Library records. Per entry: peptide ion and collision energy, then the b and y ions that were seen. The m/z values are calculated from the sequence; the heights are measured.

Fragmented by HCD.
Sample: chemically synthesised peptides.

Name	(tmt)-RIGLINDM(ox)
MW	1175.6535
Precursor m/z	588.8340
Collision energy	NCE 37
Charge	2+
m/z (Th)	intensity	assignment
166.053	130	y1
281.080	90	y2
335.234	100	b4^2+
386.271	60	b1
391.776	100	b5^2+
395.123	20	y3
448.798	230	b6^2+
506.311	999	b7^2+
556.377	40	b3
669.461	160	b4
782.545	120	b5
896.588	90	b6
1011.615	90	b7

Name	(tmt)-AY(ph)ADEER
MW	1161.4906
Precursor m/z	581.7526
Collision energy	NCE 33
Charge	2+
m/z (Th)	intensity	assignment
175.119	829	y1
301.207	90	b1
304.162	949	y2
433.204	789	y3
615.274	100	b3
730.301	999	b4
859.344	679	b5
988.386	310	b6

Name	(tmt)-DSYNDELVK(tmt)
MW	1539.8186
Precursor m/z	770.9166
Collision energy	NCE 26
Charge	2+
m/z (Th)	intensity	assignment
345.197	330	b1
376.276	649	y1
432.229	110	b2
475.344	180	y2
588.428	210	y3
595.292	120	b3
709.335	100	b4
717.471	819	y4
824.362	999	b5
832.498	90	y5
953.405	230	b6
1066.489	210	b7
1109.604	70	y7
1165.557	380	b8
1196.636	280	y8

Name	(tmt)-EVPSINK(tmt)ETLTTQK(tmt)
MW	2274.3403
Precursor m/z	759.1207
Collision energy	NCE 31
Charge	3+
m/z (Th)	intensity	assignment
359.213	500	b1
458.281	500	b2
678.400	250	b8^2+
909.540	999	y12^2+
959.075	250	y13^2+

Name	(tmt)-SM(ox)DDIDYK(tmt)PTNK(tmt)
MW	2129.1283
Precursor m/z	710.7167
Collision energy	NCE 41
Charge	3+
m/z (Th)	intensity	assignment
317.202	160	b1
344.713	10	y4^2+
376.276	190	y1
464.238	10	b2
490.319	190	y2
523.342	120	y5^2+
579.265	30	b3
591.366	110	y3
604.874	589	y6^2+
662.387	50	y7^2+
688.419	999	y4
694.292	50	b4
718.929	130	y8^2+
721.866	20	b8^2+
776.443	70	y9^2+
833.956	40	y10^2+
922.403	40	b6
1045.677	20	y5
1208.740	10	y6
1323.767	10	y7
1754.867	20	b11

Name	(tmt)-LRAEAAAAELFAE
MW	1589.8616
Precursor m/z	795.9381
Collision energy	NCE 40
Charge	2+
m/z (Th)	intensity	assignment
148.060	100	y1
219.098	90	y2
343.254	10	b1
366.166	10	y3
421.258	70	b6^2+
456.777	250	b7^2+
492.295	380	b8^2+
499.355	20	b2
556.817	999	b9^2+
613.359	150	b10^2+
686.893	10	b11^2+
699.435	30	b4
770.472	10	b5
841.509	30	b6
912.546	60	b7
983.584	70	b8
1112.626	270	b9
1225.710	30	b10

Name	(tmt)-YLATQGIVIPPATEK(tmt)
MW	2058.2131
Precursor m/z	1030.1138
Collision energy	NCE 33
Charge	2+
m/z (Th)	intensity	assignment
376.276	100	y1
393.234	130	b1
505.318	40	y2
506.318	160	b2
577.355	160	b3
606.366	60	y3
677.403	40	y4
678.402	100	b4
774.456	70	y5
806.461	100	b5
863.482	160	b6
871.509	999	y6
976.567	200	b7
984.593	110	y7
1075.635	280	b8
1083.661	80	y8
1188.719	290	b9
1196.745	20	y9
1253.767	50	y10
1381.825	10	y11
1482.873	10	y12

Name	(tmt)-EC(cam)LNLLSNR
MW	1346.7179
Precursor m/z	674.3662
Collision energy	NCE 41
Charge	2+
m/z (Th)	intensity	assignment
175.119	460	y1
289.162	80	y2
359.213	280	b1
376.194	100	y3
489.278	90	y4
519.243	490	b2
602.362	80	y5
632.328	290	b3
716.405	110	y6
746.370	999	b4
829.489	90	y7
859.455	370	b5
972.539	110	b6
989.520	180	y8
1059.571	10	b7

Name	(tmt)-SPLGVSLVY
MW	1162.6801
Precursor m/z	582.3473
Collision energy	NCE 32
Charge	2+
m/z (Th)	intensity	assignment
182.081	141	y1
281.150	141	y2
317.202	33	b1
527.339	185	b3
584.361	413	b4
683.429	326	b5
770.461	999	b6
883.545	803	b7
982.613	98	b8

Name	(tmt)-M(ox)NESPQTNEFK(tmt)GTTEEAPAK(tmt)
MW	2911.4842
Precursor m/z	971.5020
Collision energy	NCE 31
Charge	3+
m/z (Th)	intensity	assignment
376.276	280	y1
377.206	180	b1
447.313	20	y2
491.249	60	b2
544.366	999	y3
615.403	509	y4
620.291	280	b3
707.323	350	b4
744.445	270	y5
745.435	290	y10^2+
818.969	519	y11^2+
873.488	160	y6
883.490	140	y12^2+
890.951	450	b11^2+
919.461	190	b12^2+
932.435	120	b6
940.512	280	y13^2+
969.985	170	b13^2+
974.536	250	y7
991.036	180	y14^2+
1020.509	100	b14^2+
1033.482	50	b7
1055.065	30	y15^2+
1075.583	140	y8
1085.030	210	b15^2+
1103.591	929	y16^2+
1132.605	529	y9
1147.107	709	y17^2+
1149.552	480	b16^2+
1185.070	589	b17^2+
1211.629	130	y18^2+
1268.650	360	y19^2+
1276.568	130	b9
1423.636	60	b10
1489.863	40	y10

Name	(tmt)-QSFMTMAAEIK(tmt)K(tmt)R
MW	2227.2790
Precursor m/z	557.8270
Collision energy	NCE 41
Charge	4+
m/z (Th)	intensity	assignment
120.081	430	imm F
175.119	999	y1
334.911	110	y4^3+
358.229	250	b1
401.604	50	y6^3+
425.283	60	y7^3+
445.261	649	b2
468.964	100	y8^3+
501.863	120	y4^2+
502.646	120	y9^3+
546.326	100	y10^3+
566.384	100	y5^2+
592.329	719	b3
601.903	310	y6^2+
637.421	589	y7^2+
685.396	90	b12^3+
702.942	440	y8^2+
723.370	320	b4
753.466	470	y9^2+
818.986	150	y10^2+
824.417	210	b5
936.036	90	y12^2+

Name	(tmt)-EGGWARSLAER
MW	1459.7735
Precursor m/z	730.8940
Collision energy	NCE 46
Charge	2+
m/z (Th)	intensity	assignment
175.119	999	y1
304.162	50	y2
359.213	260	b1
375.199	60	y3
416.234	110	b2
443.740	100	b6^2+
473.256	360	b3
487.256	40	b7^2+
488.283	90	y4
543.798	30	b8^2+
551.791	60	y10^2+
575.315	160	y5
579.317	30	b9^2+
643.838	40	b10^2+
659.335	450	b4
730.372	260	b5
886.473	30	b6
973.505	30	b7
1102.575	40	y10
1157.626	20	b9

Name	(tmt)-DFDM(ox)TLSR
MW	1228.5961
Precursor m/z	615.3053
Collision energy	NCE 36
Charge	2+
m/z (Th)	intensity	assignment
175.119	360	y1
262.151	70	y2
345.197	310	b1
375.235	220	y3
476.283	140	y4
492.266	90	b2
607.292	999	b3
623.318	100	y5
738.345	50	y6
754.328	100	b4
855.376	140	b5
885.413	80	y7
968.460	40	b6